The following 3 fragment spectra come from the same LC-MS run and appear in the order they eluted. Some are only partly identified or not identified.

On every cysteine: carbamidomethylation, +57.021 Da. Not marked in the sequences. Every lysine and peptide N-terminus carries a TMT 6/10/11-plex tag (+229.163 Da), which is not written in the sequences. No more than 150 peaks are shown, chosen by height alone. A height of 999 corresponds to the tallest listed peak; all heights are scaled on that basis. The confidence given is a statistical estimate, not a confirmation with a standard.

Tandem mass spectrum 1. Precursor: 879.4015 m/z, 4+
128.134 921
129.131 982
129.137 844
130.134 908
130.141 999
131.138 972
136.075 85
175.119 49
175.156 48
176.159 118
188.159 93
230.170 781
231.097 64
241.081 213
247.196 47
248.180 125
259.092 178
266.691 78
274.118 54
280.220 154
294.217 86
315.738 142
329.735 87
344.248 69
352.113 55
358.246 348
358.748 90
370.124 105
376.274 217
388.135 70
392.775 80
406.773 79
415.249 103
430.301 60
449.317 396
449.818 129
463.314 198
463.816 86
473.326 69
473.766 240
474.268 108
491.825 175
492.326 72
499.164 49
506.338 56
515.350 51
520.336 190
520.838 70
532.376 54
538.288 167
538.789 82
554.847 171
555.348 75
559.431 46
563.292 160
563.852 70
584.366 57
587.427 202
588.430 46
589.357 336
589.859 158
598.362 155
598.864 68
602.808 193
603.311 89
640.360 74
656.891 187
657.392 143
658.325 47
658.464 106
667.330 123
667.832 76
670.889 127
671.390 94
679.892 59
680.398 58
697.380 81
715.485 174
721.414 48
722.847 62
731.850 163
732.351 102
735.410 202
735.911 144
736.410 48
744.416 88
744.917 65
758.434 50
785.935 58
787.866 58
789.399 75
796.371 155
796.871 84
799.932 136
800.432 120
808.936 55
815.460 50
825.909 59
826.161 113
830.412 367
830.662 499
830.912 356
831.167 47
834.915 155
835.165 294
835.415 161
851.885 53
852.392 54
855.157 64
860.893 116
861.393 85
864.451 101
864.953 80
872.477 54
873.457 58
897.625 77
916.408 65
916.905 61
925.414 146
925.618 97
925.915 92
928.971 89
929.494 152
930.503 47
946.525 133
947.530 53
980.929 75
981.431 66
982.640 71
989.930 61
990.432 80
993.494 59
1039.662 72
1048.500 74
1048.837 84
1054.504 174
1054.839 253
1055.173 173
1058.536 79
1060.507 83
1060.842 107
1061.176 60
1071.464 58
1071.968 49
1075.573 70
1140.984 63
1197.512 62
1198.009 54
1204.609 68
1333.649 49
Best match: KAGPLGGS[Phospho]S[Phospho]YEEEEEEEEGGGGGERK [uncertain]; or KAGPLGGSS[Phospho]Y[Phospho]EEEEEEEEGGGGGERK [outside chance]; or KAGPLGGS[Phospho]SY[Phospho]EEEEEEEEGGGGGERK [outside chance]
Too few site-determining ions to place the modification firmly.
Marked peaks, assuming the first: y1 (376.27); y2 (532.38); y2++ (266.69); y8 (946.53); y8++ (473.77); y9 (1075.57); y9++ (538.29); y10 (1204.61); y10++ (602.81); y11 (1333.65); y11++ (667.33); y12++ (731.85); y13++ (796.37); y14++ (860.89); y15++ (925.41); y16++ (989.93); y17++ (1071.46); b1 (587.43); b1++ (294.22); b2 (658.46); b2++ (329.74); b3 (715.49); b3++ (358.25); b4++ (406.77); b5 (925.62); b5++ (463.31); b6 (982.64); b6++ (491.83); b7 (1039.66); b7++ (520.34); y2-NH3 (515.35); y5-NH3 (758.43); y6-NH3 (815.46); y7-NH3 (872.48); y8-NH3 (929.49); y9-NH3 (1058.54); y11-H2O++ (658.33); y12-H2O++ (722.85); y14-H2O++ (851.89); y15-H2O++ (916.41); y16-H2O++ (980.93); b8-H3PO4++ (554.85); a1 (559.43); a5 (897.63); int. EEE-H2O (370.12); int. EEE (388.14); Y immonium (136.08); whole tag (230.17); tag reporter (128.13); tag reporter (129.13); tag reporter (129.14); tag reporter (130.13); tag reporter (130.14); tag reporter (131.14); b3++ M+1 (358.75); b5++ M+1 (463.82); y8++ M+1 (474.27); b6++ M+1 (492.33); b7++ M+1 (520.84); y9++ M+1 (538.79); b8-H3PO4++ M+1 (555.35); b1 M+1 (588.43); y10++ M+1 (603.31); y11++ M+1 (667.83); y12++ M+1 (732.35); y13++ M+1 (796.87); y14-H2O++ M+1 (852.39); y14++ M+1 (861.39); y15-H2O++ M+1 (916.91); y15++ M+1 (925.92); y8-NH3 M+1 (930.50); y8 M+1 (947.53); y16-H2O++ M+1 (981.43); y16++ M+1 (990.43); y17++ M+1 (1071.97)

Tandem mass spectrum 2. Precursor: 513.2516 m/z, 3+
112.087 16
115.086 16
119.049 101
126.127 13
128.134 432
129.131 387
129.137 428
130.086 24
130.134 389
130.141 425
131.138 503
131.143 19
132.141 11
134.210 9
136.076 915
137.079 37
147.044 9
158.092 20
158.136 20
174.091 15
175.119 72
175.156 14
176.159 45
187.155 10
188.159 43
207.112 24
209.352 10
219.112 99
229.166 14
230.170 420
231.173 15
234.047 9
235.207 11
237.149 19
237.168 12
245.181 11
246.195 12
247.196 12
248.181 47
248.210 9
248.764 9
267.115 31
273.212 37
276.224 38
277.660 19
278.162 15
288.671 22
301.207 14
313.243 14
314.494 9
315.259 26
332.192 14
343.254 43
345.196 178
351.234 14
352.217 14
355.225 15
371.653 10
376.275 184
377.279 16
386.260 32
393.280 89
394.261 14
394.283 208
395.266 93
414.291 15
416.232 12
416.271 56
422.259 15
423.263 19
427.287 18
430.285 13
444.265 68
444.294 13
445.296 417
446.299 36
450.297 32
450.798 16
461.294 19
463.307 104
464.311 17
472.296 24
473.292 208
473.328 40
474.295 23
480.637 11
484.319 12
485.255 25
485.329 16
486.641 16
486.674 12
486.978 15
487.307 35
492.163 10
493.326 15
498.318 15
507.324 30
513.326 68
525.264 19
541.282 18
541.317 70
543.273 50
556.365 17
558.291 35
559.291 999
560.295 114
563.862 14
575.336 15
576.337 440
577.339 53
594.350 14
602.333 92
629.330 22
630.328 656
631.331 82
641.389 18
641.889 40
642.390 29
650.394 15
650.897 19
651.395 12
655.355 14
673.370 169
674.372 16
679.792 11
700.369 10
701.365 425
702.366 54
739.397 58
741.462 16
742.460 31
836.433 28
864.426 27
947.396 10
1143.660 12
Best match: DVDAAYMS[Phospho]K [secure]
Precursor error: +1.9 ppm
Residues whose order the peaks leave open: none
Marked peaks: y1 (376.28); y2 (543.27); b1 (345.20); b2 (444.27); b3 (559.29); b4 (630.33); b5 (701.37); b6 (864.43); y2-H3PO4 (445.30); y2-H2O (525.26); y3-H3PO4 (576.34); y3-H3PO4++ (288.67); y4-H3PO4 (739.40); b3-H2O (541.28); a2 (416.27); a4 (602.33); a5 (673.37); a6 (836.43); Y immonium (136.08); whole tag (230.17); tag reporter (126.13); tag reporter (128.13); tag reporter (129.13); tag reporter (129.14); tag reporter (130.13); tag reporter (130.14); tag reporter (131.14); tag reporter (131.14); tag reporter M+1 (132.14); Y immonium M+1 (137.08); whole tag M+1 (231.17); y1 M+1 (377.28); y2-H3PO4 M+1 (446.30); b3 M+1 (560.30); y3-H3PO4 M+1 (577.34); b4 M+1 (631.33); a5 M+1 (674.37); b5 M+1 (702.37)

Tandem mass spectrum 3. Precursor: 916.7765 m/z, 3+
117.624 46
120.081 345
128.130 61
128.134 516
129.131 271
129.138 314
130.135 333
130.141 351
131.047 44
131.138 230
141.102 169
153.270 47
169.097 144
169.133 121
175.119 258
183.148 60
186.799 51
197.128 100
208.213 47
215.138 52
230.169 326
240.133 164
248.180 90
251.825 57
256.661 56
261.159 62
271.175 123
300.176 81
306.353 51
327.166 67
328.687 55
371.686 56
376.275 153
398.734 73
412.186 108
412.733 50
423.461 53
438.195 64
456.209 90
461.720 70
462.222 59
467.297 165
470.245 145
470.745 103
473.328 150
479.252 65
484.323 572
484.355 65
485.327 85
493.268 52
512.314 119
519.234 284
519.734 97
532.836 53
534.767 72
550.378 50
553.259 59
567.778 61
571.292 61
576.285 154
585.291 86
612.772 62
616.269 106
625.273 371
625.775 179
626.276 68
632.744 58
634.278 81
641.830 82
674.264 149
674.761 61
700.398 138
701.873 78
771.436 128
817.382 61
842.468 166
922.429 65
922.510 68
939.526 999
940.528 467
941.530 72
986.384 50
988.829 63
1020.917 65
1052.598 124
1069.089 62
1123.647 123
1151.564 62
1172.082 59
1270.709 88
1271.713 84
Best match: RGS[Phospho]SGS[Phospho]VDETLFALPAASEPVIR [probable]; or RGSS[Phospho]GS[Phospho]VDETLFALPAASEPVIR [outside chance]
Too few site-determining ions to place the modification firmly.
Precursor error: -2.1 ppm
Residues whose order the peaks leave open: R1-E9, T10-L11, S18-E19, P20-I22
Marked peaks, assuming the first: y1 (175.12); y4 (484.32); y6 (700.40); y7 (771.44); y8 (842.47); y9 (939.53); y10 (1052.60); y11 (1123.65); y12 (1270.71); b9++ (632.74); y2-NH3 (271.18); y4-NH3 (467.30); y8-H2O++ (412.73); b3-H3PO4 (512.31); b3-H3PO4++ (256.66); b4-H3PO4++ (300.18); b5-H3PO4++ (328.69); b6-H3PO4++ (412.19); b7-H3PO4 (922.43); b7-H3PO4++ (461.72); b8-H3PO4++ (519.23); b10-H3PO4++ (634.28); b10-H2O++ (674.26); int. PA-CO (141.10); int. PA (169.10); int. PV-CO (169.13); int. PV (197.13); int. TL (215.14); int. PAA (240.13); int. LF (261.16); int. PAAS (327.17); int. PAASE (456.21); int. PAASEP (553.26); F immonium (120.08); whole tag (230.17); tag reporter (128.13); tag reporter (128.13); tag reporter (129.13); tag reporter (129.14); tag reporter (130.14); tag reporter (130.14); tag reporter (131.14); b7-H3PO4++ M+1 (462.22); y4 M+1 (485.33); b8-H3PO4++ M+1 (519.73); b10-H2O++ M+1 (674.76); y9 M+1 (940.53); y9 M+2 (941.53); y12 M+1 (1271.71)

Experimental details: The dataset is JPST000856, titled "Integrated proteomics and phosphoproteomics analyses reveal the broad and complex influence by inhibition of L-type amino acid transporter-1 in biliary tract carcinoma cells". Taxonomy: Homo sapiens. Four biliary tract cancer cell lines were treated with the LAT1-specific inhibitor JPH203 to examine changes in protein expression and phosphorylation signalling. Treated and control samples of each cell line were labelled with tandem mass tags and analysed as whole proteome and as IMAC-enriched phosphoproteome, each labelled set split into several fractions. Sample details: strain: KKU-213; material: biliary tract cancer cells; extract: IMAC phosphopeptide enrichment. Cleavage enzyme: trypsin. Which instrument? Q Exactive.